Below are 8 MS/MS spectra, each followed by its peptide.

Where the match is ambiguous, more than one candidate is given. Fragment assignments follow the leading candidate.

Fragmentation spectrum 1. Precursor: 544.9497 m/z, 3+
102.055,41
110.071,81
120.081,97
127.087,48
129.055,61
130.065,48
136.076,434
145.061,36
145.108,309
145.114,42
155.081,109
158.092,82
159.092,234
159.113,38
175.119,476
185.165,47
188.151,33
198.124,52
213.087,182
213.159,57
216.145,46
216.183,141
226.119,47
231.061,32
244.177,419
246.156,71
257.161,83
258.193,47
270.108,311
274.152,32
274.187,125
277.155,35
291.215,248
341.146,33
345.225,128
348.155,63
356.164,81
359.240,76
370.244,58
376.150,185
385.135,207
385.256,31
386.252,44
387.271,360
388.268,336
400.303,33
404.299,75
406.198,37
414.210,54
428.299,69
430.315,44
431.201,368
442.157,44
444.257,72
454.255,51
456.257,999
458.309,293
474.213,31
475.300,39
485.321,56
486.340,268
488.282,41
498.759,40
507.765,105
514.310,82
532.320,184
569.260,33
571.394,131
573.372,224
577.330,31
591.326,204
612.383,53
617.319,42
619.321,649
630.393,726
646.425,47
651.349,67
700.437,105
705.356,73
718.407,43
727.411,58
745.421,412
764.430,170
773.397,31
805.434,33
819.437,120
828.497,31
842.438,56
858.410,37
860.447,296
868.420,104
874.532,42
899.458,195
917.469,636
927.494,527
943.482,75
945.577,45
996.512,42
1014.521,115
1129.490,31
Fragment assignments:
m/z 175.12: y1
m/z 274.19: y2
m/z 387.27: y3
m/z 486.34: y4
m/z 573.37: y5
m/z 630.39: y6
m/z 745.42: y7
m/z 860.45: y8
m/z 917.47: y9
m/z 1014.52: y10
m/z 507.77: y10²⁺
m/z 244.18: b1
m/z 456.26: b3
m/z 619.32: b4
m/z 773.40: b6
m/z 158.09: y1-NH3
m/z 257.16: y2-NH3
m/z 370.24: y3-NH3
m/z 612.38: y6-H2O
m/z 727.41: y7-H2O
m/z 842.44: y8-H2O
m/z 899.46: y9-H2O
m/z 996.51: y10-H2O
m/z 498.76: y10-H2O²⁺
m/z 1129.49: b10-H2O
m/z 216.18: a1
m/z 591.33: a4
m/z 127.09: PG-CO internal
m/z 145.06: GS internal
m/z 155.08: PG internal
m/z 185.17: VL-CO internal
m/z 213.09: PD internal
m/z 213.16: VL internal
m/z 231.06: DD internal
m/z 270.11: PGD internal
m/z 376.15: PDY internal
m/z 385.14: PGDD internal
m/z 442.16: PGDDG internal
m/z 136.08: immonium Y
m/z 145.11: whole tag
Peptide call: (itraq4)-VPDYPGDDGSVLVR
Probability: 99%

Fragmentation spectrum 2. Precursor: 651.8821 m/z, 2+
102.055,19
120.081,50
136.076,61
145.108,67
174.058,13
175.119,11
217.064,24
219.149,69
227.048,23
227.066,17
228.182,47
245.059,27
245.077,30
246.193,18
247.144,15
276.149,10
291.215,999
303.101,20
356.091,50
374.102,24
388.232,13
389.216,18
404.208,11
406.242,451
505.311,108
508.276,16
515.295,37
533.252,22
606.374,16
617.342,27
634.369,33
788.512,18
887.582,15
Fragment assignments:
m/z 175.12: y1
m/z 788.51: y5
m/z 887.58: y6
m/z 174.06: b1
m/z 303.10: b2
m/z 102.06: immonium E
m/z 145.11: whole tag
Peptide call: (ac)-MELVEVLK(itraq4)R
Probability: 90%

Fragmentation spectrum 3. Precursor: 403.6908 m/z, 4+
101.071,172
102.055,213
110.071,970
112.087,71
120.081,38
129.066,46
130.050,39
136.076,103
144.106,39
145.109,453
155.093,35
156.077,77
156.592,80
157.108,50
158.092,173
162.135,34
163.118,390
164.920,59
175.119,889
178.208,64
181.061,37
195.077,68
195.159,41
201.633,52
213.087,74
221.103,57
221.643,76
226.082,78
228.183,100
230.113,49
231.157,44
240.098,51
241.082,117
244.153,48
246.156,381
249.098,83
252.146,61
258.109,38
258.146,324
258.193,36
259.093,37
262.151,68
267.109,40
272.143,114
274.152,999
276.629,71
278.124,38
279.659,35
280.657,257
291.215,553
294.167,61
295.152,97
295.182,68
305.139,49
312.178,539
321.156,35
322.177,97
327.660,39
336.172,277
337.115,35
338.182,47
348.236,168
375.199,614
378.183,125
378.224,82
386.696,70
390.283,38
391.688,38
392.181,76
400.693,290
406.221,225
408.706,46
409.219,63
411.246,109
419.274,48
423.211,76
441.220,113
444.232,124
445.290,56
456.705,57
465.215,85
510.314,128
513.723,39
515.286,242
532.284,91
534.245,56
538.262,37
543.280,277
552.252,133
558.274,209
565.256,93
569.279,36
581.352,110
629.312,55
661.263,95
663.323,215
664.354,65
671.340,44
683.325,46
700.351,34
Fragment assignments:
m/z 175.12: y1
m/z 312.18: y2
m/z 156.59: y2²⁺
m/z 441.22: y3
m/z 569.28: y4
m/z 683.33: y5
m/z 406.22: b2
m/z 543.28: b3
m/z 272.14: b3²⁺
m/z 671.34: b4
m/z 336.17: b4²⁺
m/z 400.69: b5²⁺
m/z 465.22: b6²⁺
m/z 157.11: y1-H2O
m/z 158.09: y1-NH3
m/z 294.17: y2-H2O
m/z 295.15: y2-NH3
m/z 423.21: y3-H2O
m/z 552.25: y4-NH3
m/z 276.63: y4-NH3²⁺
m/z 327.66: b4-NH3²⁺
m/z 391.69: b5-H2O²⁺
m/z 392.18: b5-NH3²⁺
m/z 456.71: b6-NH3²⁺
m/z 513.72: b7-NH3²⁺
m/z 231.16: a1
m/z 378.22: a2
m/z 515.29: a3
m/z 101.07: immonium Q
m/z 102.06: immonium E
m/z 110.07: immonium H
m/z 112.09: immonium R-NH3
m/z 120.08: immonium F
m/z 145.11: whole tag
Peptide call: (itraq4)-NFHQEENQEHR
Probability: 99%

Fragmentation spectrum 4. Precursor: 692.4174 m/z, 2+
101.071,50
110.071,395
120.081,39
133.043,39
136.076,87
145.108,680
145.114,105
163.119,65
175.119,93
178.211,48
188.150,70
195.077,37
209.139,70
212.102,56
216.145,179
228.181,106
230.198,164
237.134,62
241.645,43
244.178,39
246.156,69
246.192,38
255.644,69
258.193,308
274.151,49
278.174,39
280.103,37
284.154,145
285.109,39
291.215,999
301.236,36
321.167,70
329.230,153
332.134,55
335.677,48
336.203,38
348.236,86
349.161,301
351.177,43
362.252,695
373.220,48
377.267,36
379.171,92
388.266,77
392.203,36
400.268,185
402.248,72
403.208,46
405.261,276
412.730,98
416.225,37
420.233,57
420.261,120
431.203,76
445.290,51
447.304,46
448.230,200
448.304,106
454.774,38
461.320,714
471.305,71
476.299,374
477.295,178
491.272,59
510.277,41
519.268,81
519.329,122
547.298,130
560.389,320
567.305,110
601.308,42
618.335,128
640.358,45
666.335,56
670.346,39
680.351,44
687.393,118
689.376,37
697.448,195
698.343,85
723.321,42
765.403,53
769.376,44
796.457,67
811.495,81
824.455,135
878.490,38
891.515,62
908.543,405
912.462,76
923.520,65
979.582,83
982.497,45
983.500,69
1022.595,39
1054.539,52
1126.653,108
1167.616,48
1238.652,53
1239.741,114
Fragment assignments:
m/z 291.22: y1
m/z 362.25: y2
m/z 461.32: y3
m/z 560.39: y4
m/z 697.45: y5
m/z 811.50: y6
m/z 908.54: y7
m/z 454.77: y7²⁺
m/z 979.58: y8
m/z 1126.65: y9
m/z 258.19: b1
m/z 405.26: b2
m/z 476.30: b3
m/z 687.39: b5
m/z 824.46: b6
m/z 412.73: b6²⁺
m/z 923.52: b7
m/z 1022.60: b8
m/z 891.52: y7-NH3
m/z 230.20: a1
m/z 377.27: a2
m/z 448.30: a3
m/z 796.46: a6
m/z 209.14: HV-CO internal
m/z 212.10: PN internal
m/z 237.13: HV internal
m/z 336.20: HVV internal
m/z 349.16: PNH internal
m/z 351.18: NHV internal
m/z 448.23: PNHV internal
m/z 547.30: PNHVV internal
m/z 618.34: PNHVVA internal
m/z 110.07: immonium H
m/z 120.08: immonium F
m/z 145.11: whole tag
Peptide call: (itraq4)-IFAPNHVVAK(itraq4)
Probability: 99%

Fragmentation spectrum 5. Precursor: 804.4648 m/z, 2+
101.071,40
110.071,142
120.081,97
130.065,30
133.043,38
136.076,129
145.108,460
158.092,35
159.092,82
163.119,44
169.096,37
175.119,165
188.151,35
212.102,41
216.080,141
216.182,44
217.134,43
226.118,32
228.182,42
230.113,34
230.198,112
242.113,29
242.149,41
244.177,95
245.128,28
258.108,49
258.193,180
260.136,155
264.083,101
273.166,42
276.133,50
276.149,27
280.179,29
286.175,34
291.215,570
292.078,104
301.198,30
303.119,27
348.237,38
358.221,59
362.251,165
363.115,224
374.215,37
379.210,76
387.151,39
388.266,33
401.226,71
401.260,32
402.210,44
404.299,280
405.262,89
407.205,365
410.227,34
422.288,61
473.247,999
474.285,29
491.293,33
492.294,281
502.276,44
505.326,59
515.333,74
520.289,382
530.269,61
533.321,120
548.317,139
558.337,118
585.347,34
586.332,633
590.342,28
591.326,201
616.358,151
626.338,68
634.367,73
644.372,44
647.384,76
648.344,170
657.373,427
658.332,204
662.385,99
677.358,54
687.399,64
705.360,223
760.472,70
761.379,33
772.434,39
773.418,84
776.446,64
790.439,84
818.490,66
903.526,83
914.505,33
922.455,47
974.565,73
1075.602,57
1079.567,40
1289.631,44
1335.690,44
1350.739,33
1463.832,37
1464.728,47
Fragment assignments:
m/z 291.22: y1
m/z 404.30: y2
m/z 662.39: y4
m/z 790.44: y5
m/z 903.53: y6
m/z 974.57: y7
m/z 1350.74: y10
m/z 258.19: b1
m/z 405.26: b2
m/z 533.32: b3
m/z 634.37: b4
m/z 818.49: b6
m/z 515.33: y3-H2O
m/z 644.37: y4-H2O
m/z 772.43: y5-H2O
m/z 773.42: y5-NH3
m/z 616.36: b4-H2O
m/z 687.40: b5-H2O
m/z 230.20: a1
m/z 505.33: a3
m/z 286.18: TAL internal
m/z 387.15: QEE internal
m/z 101.07: immonium Q
m/z 120.08: immonium F
m/z 145.11: whole tag
Peptide call: (itraq4)-LFQTALQEEIK(itraq4)
Probability: 99%

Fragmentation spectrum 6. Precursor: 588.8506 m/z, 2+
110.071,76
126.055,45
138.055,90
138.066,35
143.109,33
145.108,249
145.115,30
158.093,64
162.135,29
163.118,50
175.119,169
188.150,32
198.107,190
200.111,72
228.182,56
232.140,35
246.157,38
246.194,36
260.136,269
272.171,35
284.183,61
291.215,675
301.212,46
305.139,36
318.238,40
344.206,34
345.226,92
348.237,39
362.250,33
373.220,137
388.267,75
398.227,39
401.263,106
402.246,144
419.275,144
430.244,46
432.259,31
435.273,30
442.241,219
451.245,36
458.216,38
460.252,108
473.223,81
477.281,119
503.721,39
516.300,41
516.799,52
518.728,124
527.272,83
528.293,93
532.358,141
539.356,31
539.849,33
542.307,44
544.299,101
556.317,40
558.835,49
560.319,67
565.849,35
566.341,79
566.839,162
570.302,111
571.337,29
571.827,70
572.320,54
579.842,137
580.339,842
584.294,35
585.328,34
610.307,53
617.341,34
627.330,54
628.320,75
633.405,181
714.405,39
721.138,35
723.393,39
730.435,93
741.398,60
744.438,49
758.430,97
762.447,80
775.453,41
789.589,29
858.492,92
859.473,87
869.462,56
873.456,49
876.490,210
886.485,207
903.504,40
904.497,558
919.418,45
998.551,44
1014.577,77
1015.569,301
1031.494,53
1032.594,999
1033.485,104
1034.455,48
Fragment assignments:
m/z 291.22: y1
m/z 419.28: y2
m/z 532.36: y3
m/z 633.41: y4
m/z 762.45: y5
m/z 876.49: y6
m/z 301.21: b1
m/z 544.30: b3
m/z 758.43: b5
m/z 886.49: b6
m/z 401.26: y2-H2O
m/z 402.25: y2-NH3
m/z 744.44: y5-H2O
m/z 373.22: y5-NH3²⁺
m/z 859.47: y6-NH3
m/z 398.23: b2-NH3
m/z 527.27: b3-NH3
m/z 627.33: b4-H2O
m/z 628.32: b4-NH3
m/z 741.40: b5-NH3
m/z 869.46: b6-NH3
m/z 516.30: a3
m/z 730.44: a5
m/z 858.49: a6
m/z 579.84: parent-H2O²⁺
m/z 580.34: parent-NH3²⁺
m/z 145.11: whole tag
Peptide call: (itraq4)-RNETLQK(itraq4)
Probability: 99%

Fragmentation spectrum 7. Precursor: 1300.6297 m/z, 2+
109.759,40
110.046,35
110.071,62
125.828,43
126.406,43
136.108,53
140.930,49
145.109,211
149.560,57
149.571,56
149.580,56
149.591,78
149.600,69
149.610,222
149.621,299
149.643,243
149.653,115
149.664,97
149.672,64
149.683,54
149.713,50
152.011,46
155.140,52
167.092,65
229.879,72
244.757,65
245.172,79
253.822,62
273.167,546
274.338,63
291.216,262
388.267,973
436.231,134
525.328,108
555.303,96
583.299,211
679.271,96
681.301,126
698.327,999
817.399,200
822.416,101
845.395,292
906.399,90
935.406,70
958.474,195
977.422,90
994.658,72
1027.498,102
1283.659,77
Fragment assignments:
m/z 291.22: y1
m/z 388.27: y2
m/z 525.33: y3
m/z 822.42: y5
m/z 273.17: b1
m/z 436.23: b2
m/z 583.30: b3
m/z 698.33: b4
m/z 845.40: b5
m/z 958.47: b6
m/z 681.30: b4-NH3
m/z 1027.50: b7-H2O
m/z 245.17: a1
m/z 555.30: a3
m/z 817.40: a5
m/z 110.07: immonium H
m/z 145.11: whole tag
Peptide call: (itraq4)-QYFDFLSAYGAVSQGHC(cam)HPK(itraq4)
Probability: 99%

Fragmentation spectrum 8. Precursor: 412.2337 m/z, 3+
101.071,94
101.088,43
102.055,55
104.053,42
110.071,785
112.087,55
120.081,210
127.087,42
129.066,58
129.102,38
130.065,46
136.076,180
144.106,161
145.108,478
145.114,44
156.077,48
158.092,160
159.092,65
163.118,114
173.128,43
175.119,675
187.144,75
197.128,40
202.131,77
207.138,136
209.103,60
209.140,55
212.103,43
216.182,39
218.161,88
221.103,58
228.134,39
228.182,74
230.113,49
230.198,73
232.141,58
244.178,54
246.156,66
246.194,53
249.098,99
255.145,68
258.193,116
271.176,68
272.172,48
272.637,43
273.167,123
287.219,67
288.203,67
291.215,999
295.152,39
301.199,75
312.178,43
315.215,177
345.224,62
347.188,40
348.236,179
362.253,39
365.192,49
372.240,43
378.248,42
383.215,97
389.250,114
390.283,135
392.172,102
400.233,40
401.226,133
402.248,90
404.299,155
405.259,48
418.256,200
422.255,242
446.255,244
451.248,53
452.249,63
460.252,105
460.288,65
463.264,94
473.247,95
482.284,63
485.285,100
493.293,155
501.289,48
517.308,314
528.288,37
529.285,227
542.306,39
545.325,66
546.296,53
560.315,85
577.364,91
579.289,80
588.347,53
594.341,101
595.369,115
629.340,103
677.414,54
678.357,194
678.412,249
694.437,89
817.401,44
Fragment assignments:
m/z 175.12: y1
m/z 288.20: y2
m/z 389.25: y3
m/z 460.29: y4
m/z 517.31: y5
m/z 588.35: y6
m/z 258.19: b1
m/z 345.22: b2
m/z 402.25: b3
m/z 560.32: b5
m/z 158.09: y1-NH3
m/z 271.18: y2-NH3
m/z 485.29: b4-H2O
m/z 542.31: b5-H2O
m/z 629.34: b6-H2O
m/z 230.20: a1
m/z 112.09: immonium R-NH3
m/z 145.11: whole tag
Peptide call: (itraq4)-LSGTGSAGATIR
Probability: 99%

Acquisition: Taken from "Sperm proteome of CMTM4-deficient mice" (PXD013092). The sample analysed here came from Mus musculus. The sample: material: sperm; itraq mix: Cmtm4 knockout and wild type. Proteins were digested with trypsin. Source instrument: Q Exactive.